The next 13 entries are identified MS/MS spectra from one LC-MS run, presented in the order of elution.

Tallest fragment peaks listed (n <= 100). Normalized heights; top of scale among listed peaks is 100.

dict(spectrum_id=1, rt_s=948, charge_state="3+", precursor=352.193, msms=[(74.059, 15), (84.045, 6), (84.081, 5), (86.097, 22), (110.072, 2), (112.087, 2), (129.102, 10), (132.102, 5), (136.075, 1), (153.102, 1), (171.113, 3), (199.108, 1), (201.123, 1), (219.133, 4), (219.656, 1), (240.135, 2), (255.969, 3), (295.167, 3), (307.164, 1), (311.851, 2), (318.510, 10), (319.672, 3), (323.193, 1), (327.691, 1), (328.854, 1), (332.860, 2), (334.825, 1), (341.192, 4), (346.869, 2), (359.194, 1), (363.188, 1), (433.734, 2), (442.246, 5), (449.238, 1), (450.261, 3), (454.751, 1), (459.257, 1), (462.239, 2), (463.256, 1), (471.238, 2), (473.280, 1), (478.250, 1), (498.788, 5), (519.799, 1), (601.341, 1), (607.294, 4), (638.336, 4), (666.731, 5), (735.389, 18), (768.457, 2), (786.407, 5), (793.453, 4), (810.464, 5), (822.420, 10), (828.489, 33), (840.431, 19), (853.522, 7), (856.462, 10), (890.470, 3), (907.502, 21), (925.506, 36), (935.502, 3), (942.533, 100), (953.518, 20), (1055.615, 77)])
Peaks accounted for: y1 +L at 132.10, y2 +S at 219.13, y5²⁺ +HEK at 307.16, y7 +SR at 856.46, y8 +P at 953.52, y8³⁺ at 318.51, b2 +TP at 199.11, b4 +SR at 442.25, b8²⁺ at 462.24, y2-H2O at 201.12, y8-H2O at 935.50, a2 at 171.11, immonium T at 74.06, immonium E-H2O at 84.05, immonium K-NH3 at 84.08, immonium L/I at 86.10, immonium H at 110.07, immonium R-NH3 at 112.09
Match: TPSRHEKSL
Conf.: 0.99
Modifications: none
From protein: Transcription factor E2F4 (E2F4, Q16254)
Residues whose order the peaks leave open: S3-R4, H5-K7

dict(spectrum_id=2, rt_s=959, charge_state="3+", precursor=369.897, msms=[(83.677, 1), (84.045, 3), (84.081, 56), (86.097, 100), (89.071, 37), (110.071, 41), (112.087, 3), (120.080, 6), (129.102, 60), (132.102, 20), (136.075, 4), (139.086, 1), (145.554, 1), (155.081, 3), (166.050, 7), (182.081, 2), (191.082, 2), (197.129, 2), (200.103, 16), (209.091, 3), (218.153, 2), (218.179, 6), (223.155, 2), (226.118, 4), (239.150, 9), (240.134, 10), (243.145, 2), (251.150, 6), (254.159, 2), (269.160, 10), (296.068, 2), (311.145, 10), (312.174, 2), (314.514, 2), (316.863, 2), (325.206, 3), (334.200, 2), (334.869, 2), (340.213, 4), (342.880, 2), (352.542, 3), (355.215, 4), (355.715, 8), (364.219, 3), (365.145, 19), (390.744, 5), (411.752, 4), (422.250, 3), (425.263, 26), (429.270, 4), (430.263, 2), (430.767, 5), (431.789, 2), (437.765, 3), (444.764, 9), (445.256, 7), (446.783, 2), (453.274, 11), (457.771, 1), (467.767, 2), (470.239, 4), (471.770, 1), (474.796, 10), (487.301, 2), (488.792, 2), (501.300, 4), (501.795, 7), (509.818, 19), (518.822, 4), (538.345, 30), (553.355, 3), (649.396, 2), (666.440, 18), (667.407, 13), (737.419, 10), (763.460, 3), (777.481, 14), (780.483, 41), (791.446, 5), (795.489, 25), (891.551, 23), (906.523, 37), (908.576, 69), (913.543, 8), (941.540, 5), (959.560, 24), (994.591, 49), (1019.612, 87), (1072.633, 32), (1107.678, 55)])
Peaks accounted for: y1 +L at 132.10, y2 +H at 269.16, y3 +R at 425.26, y4 +L at 538.35, y5 +K at 666.44, y6 +N at 780.48, y6²⁺ at 390.74, y7 +K at 908.58, y8²⁺ +Q at 518.82, b2 +AQ at 200.10, b8²⁺ at 488.79, y2-H2O at 251.15, y6-NH3 at 763.46, y7-NH3 at 891.55, y8-NH3 at 1019.61, b7-NH3²⁺ at 411.75, b8-NH3 at 959.56, prec-NH3³⁺ at 364.22, prec at 1107.68, int(KN) at 243.15, immonium Q-NH3 at 84.05, immonium K-NH3 at 84.08, immonium L/I at 86.10, immonium H at 110.07, immonium R-NH3 at 112.09
Match: AQKNKLRHL
Conf.: 0.99
Modifications: none
From protein: COP9 signalosome complex subunit 7a (COPS7A, Q9UBW8)
Residues whose order the peaks leave open: none

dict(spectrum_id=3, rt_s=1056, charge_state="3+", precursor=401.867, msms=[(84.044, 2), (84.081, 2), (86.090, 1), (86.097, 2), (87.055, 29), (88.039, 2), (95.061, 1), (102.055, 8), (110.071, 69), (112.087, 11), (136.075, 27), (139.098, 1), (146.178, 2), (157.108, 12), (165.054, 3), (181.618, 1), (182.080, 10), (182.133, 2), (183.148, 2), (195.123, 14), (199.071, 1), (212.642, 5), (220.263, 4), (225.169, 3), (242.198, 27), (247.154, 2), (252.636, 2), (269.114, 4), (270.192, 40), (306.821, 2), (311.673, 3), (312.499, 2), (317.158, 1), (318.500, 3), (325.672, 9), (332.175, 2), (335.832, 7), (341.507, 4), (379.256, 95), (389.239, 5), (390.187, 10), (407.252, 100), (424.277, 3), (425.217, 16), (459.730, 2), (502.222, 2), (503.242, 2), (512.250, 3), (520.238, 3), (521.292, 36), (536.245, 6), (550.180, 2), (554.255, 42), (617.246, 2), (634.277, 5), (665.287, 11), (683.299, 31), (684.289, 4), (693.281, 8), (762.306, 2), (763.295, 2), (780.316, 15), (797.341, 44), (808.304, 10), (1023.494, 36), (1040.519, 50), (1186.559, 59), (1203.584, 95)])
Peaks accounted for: y1 +Y at 182.08, y2 +S at 269.11, y3 +R at 425.22, y4 +E at 554.26, y5 +E at 683.30, y6 +N at 797.34, b2 +RI at 270.19, b3 +H at 407.25, b4 +N at 521.29, b5²⁺ +E at 325.67, b6²⁺ +E at 390.19, y4-H2O at 536.25, y5-H2O at 665.29, y6-NH3 at 780.32, b3-H2O at 389.24, b3-H2O²⁺ at 195.12, b4-NH3²⁺ at 252.64, b5-NH3²⁺ at 317.16, b7-NH3²⁺ at 459.73, b8-NH3²⁺ at 503.24, a2 at 242.20, a3 at 379.26, prec at 1203.58, int(EERS) at 502.22, immonium E-H2O at 84.04, immonium L/I at 86.10, immonium N at 87.06, immonium E at 102.06, immonium H at 110.07, immonium R-NH3 at 112.09, immonium Y at 136.08
Match: RIHNEERSY
Conf.: 0.99
Modifications: none
Residues whose order the peaks leave open: R1-I2

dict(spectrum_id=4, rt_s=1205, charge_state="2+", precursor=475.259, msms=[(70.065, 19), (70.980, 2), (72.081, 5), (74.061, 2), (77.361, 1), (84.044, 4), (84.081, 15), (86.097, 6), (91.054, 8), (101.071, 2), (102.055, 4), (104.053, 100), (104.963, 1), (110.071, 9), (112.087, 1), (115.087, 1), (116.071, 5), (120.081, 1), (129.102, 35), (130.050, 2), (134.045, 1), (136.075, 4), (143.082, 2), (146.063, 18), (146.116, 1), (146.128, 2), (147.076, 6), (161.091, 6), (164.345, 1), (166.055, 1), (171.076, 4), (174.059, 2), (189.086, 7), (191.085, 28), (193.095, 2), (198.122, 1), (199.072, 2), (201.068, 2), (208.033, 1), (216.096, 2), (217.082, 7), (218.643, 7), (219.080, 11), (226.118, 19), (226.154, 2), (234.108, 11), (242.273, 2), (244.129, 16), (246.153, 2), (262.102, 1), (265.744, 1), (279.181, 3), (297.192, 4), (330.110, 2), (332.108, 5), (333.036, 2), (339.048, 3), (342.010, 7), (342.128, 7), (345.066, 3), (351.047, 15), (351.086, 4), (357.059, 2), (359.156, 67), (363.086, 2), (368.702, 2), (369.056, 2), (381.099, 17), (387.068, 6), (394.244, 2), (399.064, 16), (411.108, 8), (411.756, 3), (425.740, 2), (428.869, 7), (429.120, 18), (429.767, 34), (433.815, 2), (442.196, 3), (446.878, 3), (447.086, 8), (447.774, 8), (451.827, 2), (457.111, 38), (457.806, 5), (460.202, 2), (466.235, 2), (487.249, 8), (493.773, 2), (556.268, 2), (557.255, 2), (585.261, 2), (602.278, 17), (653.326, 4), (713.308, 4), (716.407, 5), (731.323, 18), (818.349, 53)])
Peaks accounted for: y1 +Q at 147.08, y2 +S at 234.11, y5 +PPQ at 556.27, y6 +P at 653.33, b2 +KP at 226.15, b3 +A at 297.19, b4 +P at 394.24, b5²⁺ +P at 246.15, b7 +PQ at 716.41, y1-NH3 at 130.05, y2-H2O at 216.10, y2-NH3 at 217.08, y4-NH3 at 442.20, b3-H2O at 279.18, immonium P at 70.07, immonium Q-NH3 at 84.04, immonium K-NH3 at 84.08, immonium Q at 101.07
Match: KPAPPPQSQ
Conf.: 0.90
Modifications: none
From protein: Nuclear pore complex protein Nup98-Nup96 (NUP98, P52948)
Residues whose order the peaks leave open: K1-P2, P6-Q7

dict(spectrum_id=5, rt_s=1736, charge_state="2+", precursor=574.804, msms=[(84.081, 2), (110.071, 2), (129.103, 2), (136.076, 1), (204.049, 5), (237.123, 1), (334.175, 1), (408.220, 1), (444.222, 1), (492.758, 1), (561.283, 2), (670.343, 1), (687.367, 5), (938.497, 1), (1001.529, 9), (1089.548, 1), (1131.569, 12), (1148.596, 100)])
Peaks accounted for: y2 +AF at 237.12, y3 +P at 334.18, b5 at 687.37, b6²⁺ +Q at 408.22, y4-H2O at 444.22, b5-NH3 at 670.34, prec at 1148.60, immonium K-NH3 at 84.08
Match: RMKRDQPAF
Conf.: 0.90
Modifications: none
From protein: 5'-3' exoribonuclease 2 (XRN2, Q9H0D6)
Residues whose order the peaks leave open: R1-D5, A8-F9

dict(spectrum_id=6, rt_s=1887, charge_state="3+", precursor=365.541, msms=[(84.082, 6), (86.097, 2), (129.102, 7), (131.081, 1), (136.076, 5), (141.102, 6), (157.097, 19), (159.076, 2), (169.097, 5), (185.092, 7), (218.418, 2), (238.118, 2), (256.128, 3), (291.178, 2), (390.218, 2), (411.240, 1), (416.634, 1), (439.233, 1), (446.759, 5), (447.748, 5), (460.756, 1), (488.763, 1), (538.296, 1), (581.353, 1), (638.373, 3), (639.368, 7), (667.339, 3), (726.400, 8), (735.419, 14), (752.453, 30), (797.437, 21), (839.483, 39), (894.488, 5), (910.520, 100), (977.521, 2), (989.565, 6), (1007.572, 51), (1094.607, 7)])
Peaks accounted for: y7 at 752.45, y8 +S at 839.48, y9 +A at 910.52, y10 +P at 1007.57, b2 +SP at 185.09, b3 +A at 256.13, y5-NH3 at 581.35, y5-NH3²⁺ at 291.18, y6-NH3 at 638.37, y7-NH3 at 735.42, y8-H2O²⁺ at 411.24, y9-H2O²⁺ at 446.76, y10-H2O at 989.57, b3-H2O at 238.12, a2 at 157.10, prec at 1094.61, int(AS-CO) at 131.08, int(PA-CO) at 141.10, int(AS) at 159.08, int(PA) at 169.10, immonium L/I at 86.10
Match: SPASPGPGRRL
Conf.: 0.90
Modifications: none
From protein: Ubiquitin-associated protein 1-like (UBAP1L, F5GYI3)
Residues whose order the peaks leave open: P5-L11

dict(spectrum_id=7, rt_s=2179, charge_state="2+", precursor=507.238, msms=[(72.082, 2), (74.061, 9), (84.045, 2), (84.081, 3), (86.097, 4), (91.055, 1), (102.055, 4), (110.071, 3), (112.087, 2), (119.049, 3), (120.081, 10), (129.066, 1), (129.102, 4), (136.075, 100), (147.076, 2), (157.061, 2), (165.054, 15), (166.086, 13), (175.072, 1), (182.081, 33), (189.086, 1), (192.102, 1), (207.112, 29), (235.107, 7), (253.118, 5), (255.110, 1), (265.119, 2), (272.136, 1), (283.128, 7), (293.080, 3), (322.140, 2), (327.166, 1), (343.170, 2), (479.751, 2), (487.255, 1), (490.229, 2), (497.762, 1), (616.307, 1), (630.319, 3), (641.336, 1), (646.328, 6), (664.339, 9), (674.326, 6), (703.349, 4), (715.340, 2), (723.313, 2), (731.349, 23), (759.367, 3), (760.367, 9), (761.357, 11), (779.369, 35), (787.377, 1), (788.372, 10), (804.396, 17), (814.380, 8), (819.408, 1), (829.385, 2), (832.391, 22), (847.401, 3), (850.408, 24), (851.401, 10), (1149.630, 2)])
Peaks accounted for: y1 +Y at 182.08, y2 +T at 283.13, y6 at 664.34, y7 +D at 779.37, y8 +A at 850.41, b2 +YA at 235.11, b6 at 674.33, b7 +G at 731.35, b8 +T at 832.39, y2-H2O at 265.12, y5-H2O at 490.23, y6-H2O at 646.33, y7-H2O at 761.36, b8-H2O at 814.38, a2 at 207.11, a3 at 322.14, a7 at 703.35, a8 at 804.40, int(AG) at 129.07, int(DR) at 272.14, int(PAGT) at 327.17, int(ADR) at 343.17, immonium T at 74.06, immonium R-NH3 at 112.09, immonium Y at 136.08
Match: YADRPAGTY
Conf.: 0.99
Modifications: none
From protein: Phospholipid-transporting ATPase ABCA7 (ABCA7, Q8IZY2)
Residues whose order the peaks leave open: R4-A6

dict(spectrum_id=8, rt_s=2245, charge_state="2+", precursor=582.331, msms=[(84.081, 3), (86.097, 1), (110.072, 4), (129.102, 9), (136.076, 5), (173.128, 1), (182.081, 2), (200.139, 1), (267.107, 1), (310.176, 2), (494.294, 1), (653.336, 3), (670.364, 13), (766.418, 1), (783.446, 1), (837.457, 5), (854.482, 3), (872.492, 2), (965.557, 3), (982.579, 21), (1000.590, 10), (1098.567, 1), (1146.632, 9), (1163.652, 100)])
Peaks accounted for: y1 +Y at 182.08, y2 +K at 310.18, y4 +IA at 494.29, b5 at 670.36, b6 +I at 783.45, b7 +A at 854.48, b8 +K at 982.58, b5-NH3 at 653.34, b6-NH3 at 766.42, b7-NH3 at 837.46, b8-NH3 at 965.56, prec at 1163.65, immonium K-NH3 at 84.08, immonium L/I at 86.10, immonium Y at 136.08
Match: RIREDIAKY
Conf.: 0.99
Modifications: none
From protein: Pre-mRNA-splicing factor SLU7 (SLU7, O95391)
Residues whose order the peaks leave open: R1-D5

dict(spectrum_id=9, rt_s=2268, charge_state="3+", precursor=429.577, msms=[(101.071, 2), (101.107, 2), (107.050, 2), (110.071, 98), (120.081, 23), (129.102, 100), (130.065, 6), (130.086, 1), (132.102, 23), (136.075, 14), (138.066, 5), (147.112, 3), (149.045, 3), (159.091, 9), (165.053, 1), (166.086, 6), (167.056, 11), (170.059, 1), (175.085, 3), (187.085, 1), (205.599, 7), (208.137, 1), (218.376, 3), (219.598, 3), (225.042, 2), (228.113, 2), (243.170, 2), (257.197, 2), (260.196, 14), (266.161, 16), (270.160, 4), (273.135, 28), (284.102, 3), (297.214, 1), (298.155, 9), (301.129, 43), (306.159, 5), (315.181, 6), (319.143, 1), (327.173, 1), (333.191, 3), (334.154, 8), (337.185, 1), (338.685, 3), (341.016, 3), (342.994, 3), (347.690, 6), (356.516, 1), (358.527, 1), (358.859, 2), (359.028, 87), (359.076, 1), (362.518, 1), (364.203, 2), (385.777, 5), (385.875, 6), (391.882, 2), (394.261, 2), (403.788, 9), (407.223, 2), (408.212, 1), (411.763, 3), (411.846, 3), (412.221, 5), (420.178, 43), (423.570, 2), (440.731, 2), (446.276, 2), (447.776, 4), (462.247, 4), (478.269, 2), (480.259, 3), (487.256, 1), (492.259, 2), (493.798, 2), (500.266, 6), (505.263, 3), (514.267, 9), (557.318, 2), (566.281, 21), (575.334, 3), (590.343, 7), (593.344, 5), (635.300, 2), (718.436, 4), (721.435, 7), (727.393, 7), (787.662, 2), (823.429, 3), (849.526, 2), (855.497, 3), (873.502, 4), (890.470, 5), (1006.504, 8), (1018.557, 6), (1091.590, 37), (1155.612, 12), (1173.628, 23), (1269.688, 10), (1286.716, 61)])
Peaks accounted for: y1 +L at 132.10, y2 +K at 260.20, y3 +W at 446.28, y4 +F at 593.34, y5 +K at 721.44, y6 +K at 849.53, y7²⁺ +H at 493.80, y8²⁺ +Y at 575.33, b2 +HY at 301.13, b3²⁺ +H at 219.60, b4 +K at 566.28, b5²⁺ +K at 347.69, b7²⁺ +FW at 514.27, b8 +K at 1155.61, y2-NH3 at 243.17, b3-H2O at 420.18, b5-H2O²⁺ at 338.69, b6-H2O at 823.43, b6-H2O²⁺ at 412.22, b7-H2O²⁺ at 505.26, a2 at 273.14, prec-H2O³⁺ at 423.57, prec at 1286.72, int(KK) at 257.20, int(HK) at 266.16, int(FW-CO) at 306.16, int(WK) at 315.18, int(FW) at 334.15, int(KFW) at 462.25, int(YHKK) at 557.32, int(KKFW) at 590.34, immonium K at 101.11, immonium H at 110.07, immonium F at 120.08, immonium Y at 136.08, immonium W at 159.09
Match: HYHKKFWKL
Conf.: 0.99
Modifications: none
From protein: Polypeptide N-acetylgalactosaminyltransferase 3 (GALNT3, Q14435)
Residues whose order the peaks leave open: none

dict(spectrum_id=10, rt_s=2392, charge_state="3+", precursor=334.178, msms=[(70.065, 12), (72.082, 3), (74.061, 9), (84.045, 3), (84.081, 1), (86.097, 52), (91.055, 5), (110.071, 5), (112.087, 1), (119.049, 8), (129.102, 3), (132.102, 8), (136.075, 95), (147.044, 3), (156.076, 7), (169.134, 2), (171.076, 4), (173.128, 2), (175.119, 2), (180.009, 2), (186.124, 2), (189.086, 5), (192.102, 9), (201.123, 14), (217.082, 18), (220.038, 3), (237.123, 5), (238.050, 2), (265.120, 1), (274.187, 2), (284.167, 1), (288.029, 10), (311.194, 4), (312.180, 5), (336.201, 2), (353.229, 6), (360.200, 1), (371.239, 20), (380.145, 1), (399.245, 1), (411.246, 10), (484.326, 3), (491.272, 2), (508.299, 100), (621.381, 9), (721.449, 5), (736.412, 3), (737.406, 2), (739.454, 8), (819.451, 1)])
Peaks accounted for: y1 +H at 156.08, y2 +R at 312.18, y3 +V at 411.25, y4 +P at 508.30, y5 +L at 621.38, y5²⁺ at 311.19, y6 +D at 736.41, b2 +YT at 265.12, b3 +D at 380.15, y4-NH3 at 491.27, y6-NH3²⁺ at 360.20, y7-H2O at 819.45, a2 at 237.12, int(TD-CO) at 189.09, int(TD) at 217.08, int(PVR) at 353.23, immonium P at 70.07, immonium V at 72.08, immonium T at 74.06, immonium L/I at 86.10, immonium H at 110.07, immonium R-NH3 at 112.09, immonium Y at 136.08
Match: YTDLPVRH
Conf.: 0.99
Modifications: none
From protein: Activating signal cointegrator 1 complex subunit 3 (ASCC3, Q8N3C0)
Residues whose order the peaks leave open: Y1-T2

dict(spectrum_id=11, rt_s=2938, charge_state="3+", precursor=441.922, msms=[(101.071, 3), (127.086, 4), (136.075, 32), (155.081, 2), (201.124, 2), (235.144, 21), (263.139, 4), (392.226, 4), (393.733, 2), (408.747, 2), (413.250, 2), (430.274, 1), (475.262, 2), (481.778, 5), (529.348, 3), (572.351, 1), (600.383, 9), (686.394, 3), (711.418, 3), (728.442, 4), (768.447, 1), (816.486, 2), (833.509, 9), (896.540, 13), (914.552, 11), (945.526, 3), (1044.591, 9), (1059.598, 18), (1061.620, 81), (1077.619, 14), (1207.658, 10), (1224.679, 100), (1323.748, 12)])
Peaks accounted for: y6 at 833.51, y7²⁺ +E at 481.78, y8 +V at 1061.62, y9 +Y at 1224.68, b2 +VY at 263.14, y6-NH3 at 816.49, y6-NH3²⁺ at 408.75, y7-NH3 at 945.53, y8-NH3 at 1044.59, y9-NH3 at 1207.66, a2 at 235.14, prec at 1323.75, immonium Y at 136.08
Match: VYVENIRRKF
Conf.: 0.90
Modifications: none
From protein: MYND-type zinc finger-containing chromatin reader ZMYND8 (ZMYND8, Q9ULU4)
Residues whose order the peaks leave open: N5-F10

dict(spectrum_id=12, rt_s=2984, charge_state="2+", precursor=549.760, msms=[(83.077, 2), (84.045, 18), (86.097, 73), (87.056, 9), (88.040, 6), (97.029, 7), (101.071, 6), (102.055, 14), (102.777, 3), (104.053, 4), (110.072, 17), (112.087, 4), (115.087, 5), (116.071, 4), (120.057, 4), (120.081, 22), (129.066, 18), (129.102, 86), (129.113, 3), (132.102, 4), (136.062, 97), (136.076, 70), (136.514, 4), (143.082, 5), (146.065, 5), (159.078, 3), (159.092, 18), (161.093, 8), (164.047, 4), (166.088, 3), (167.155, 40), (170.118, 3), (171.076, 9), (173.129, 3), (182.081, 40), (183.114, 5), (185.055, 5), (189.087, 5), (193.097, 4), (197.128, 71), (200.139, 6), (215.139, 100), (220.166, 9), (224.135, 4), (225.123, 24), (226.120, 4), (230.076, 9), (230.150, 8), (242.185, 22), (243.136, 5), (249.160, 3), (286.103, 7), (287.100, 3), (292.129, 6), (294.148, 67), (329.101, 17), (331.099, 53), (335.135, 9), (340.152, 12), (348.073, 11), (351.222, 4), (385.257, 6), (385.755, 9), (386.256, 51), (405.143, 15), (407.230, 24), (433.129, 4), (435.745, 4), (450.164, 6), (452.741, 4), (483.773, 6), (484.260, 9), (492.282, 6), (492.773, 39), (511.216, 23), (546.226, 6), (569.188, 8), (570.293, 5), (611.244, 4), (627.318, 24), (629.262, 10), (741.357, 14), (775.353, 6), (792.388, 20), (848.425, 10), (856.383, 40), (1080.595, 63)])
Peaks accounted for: y2 +KM[Oxidation] at 294.15, y3 +L at 407.23, y4 +Y at 570.29, y5 +G at 627.32, y6 +N at 741.36, y7 +D at 856.38, b2 +EI at 243.14, y2-CH4SO at 230.15, y7-CH4SO at 792.39, b2-H2O at 225.12, b3-H2O at 340.15, b5-H2O at 511.22, a1 at 102.06, a2 at 215.14, int(DNG) at 287.10, int(NGY) at 335.14, int(DNGY) at 450.16, immonium E-H2O at 84.05, immonium L/I at 86.10, immonium N at 87.06, immonium D at 88.04, immonium M at 104.05, immonium Y at 136.08
Match: EIDNGYLKM[Oxidation]
Conf.: 0.99
Modifications: oxidation on M9
From protein: Peroxisomal acyl-coenzyme A oxidase 1 (ACOX1, Q15067)
Residues whose order the peaks leave open: E1-I2, K8-M9

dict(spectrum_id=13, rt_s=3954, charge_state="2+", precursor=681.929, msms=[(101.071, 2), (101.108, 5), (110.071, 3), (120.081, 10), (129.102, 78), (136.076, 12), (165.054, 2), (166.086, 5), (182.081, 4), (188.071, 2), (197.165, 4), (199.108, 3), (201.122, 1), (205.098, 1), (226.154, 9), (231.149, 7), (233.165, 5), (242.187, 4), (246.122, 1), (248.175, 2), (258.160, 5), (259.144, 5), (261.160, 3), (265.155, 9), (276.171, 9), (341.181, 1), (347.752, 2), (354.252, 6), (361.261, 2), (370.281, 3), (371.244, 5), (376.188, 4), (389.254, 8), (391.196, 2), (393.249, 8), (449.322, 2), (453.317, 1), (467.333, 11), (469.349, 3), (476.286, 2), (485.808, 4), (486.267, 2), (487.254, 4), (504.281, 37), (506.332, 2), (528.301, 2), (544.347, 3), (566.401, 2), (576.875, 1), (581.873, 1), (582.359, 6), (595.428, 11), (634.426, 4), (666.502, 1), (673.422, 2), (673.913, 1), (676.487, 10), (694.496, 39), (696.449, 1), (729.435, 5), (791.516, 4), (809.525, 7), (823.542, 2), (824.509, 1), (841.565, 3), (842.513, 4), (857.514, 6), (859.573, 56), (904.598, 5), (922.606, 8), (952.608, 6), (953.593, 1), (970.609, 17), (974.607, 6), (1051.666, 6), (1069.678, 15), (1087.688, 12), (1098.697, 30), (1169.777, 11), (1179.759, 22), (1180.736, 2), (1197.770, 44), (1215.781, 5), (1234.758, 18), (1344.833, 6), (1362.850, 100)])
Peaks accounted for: y1 +F at 166.09, y2 +V at 265.16, y3 +K at 393.25, y4 +I at 506.33, y5 +K at 634.43, y7 +PK at 859.57, y8 +D at 974.61, y9 +I at 1087.69, y9²⁺ at 544.35, y10 +F at 1234.76, b2 +KF at 276.17, b3 +I at 389.25, b4 +D at 504.28, b6 +PK at 729.44, b7 +K at 857.51, b8 +I at 970.61, b8²⁺ at 485.81, b9 +K at 1098.70, b10 +V at 1197.77, y9-H2O at 1069.68, b2-H2O at 258.16, b2-NH3 at 259.14, b3-H2O at 371.24, b4-H2O at 486.27, b4-NH3 at 487.25, b8-H2O at 952.61, b10-H2O at 1179.76, b10-NH3 at 1180.74, a1 at 101.11, a2 at 248.18, a3 at 361.26, a4 at 476.29, a10 at 1169.78, prec-NH3²⁺ at 673.42, prec at 1362.85, int(PK) at 226.15, int(FI-CO) at 233.17, int(KI) at 242.19, int(FI) at 261.16, int(DPK) at 341.18, int(PKK) at 354.25, int(KKI) at 370.28, int(FID) at 376.19, int(PKKI) at 467.33, int(KIKV) at 469.35, int(PKKIK) at 595.43, int(PKKIKV) at 694.50, immonium F at 120.08
Match: KFIDPKKIKVF
Conf.: 0.99
Modifications: none
Residues whose order the peaks leave open: P5-K6

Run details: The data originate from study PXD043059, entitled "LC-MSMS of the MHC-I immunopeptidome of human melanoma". The material is from Homo sapiens. Sample conditions: extract: MHC class I immunoprecipitated peptides. No protease was used to prepare these peptides. Recorded on orbitrap.